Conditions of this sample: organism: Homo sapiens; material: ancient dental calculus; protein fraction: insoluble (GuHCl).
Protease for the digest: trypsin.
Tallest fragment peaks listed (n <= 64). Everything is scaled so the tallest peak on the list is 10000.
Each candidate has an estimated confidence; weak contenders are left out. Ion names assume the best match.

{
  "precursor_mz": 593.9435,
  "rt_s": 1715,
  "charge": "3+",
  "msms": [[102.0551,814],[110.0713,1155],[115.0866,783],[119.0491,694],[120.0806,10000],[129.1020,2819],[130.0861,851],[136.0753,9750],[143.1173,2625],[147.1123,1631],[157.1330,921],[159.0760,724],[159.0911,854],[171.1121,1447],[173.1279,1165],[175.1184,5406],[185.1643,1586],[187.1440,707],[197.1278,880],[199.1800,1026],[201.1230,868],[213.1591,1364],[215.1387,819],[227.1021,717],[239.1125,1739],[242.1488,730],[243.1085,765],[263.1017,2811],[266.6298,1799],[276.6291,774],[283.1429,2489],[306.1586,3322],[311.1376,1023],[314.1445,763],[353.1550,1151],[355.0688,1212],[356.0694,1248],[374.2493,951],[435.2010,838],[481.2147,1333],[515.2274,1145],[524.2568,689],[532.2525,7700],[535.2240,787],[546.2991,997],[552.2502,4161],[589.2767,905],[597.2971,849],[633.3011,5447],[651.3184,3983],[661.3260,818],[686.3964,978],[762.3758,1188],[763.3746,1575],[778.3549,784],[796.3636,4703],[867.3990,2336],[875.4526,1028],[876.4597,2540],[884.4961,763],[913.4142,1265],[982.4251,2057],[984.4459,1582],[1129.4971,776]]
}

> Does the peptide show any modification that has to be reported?
Negative.

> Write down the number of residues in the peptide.
Length: 15 residues.

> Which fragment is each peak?
102.0551 -> imm E, 110.0713 -> imm H, 120.0806 -> imm F, 136.0753 -> imm Y, 143.1173 -> internal-AV-CO, 171.1121 -> internal-AV, 175.1184 -> y1, 227.1021 -> internal-PE, 239.1125 -> b2, 243.1085 -> internal-NQ, 263.1017 -> internal-FD, 266.6298 -> y4++, 276.6291 -> b5++, 306.1586 -> y2, 314.1445 -> internal-NQA, 353.1550 -> b3, 435.2010 -> y3, 481.2147 -> b4, 515.2274 -> y4-NH3, 524.2568 -> a5, 532.2525 -> y4, 535.2240 -> b5-NH3, 552.2502 -> b5, 633.3011 -> y5, 651.3184 -> b6, 778.3549 -> y6-H2O, 796.3636 -> y6, 867.3990 -> y7, 913.4142 -> b8, 982.4251 -> y8, 984.4459 -> b9, 1129.4971 -> y9

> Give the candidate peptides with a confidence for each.
1) THNQAVFDAYTPEMR	0.99

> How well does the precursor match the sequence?
The computed m/z is 593.9421; the error is therefore +2.3 ppm.

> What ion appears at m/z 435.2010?
Ion: y3. m/z: 435.2010. Corresponds to the last 3 residues (EMR), charge 1+.

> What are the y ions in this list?
y1, y2, y3, y4, y5, y6, y7, y8 and y9.

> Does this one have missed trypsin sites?
Missed cleavages: none.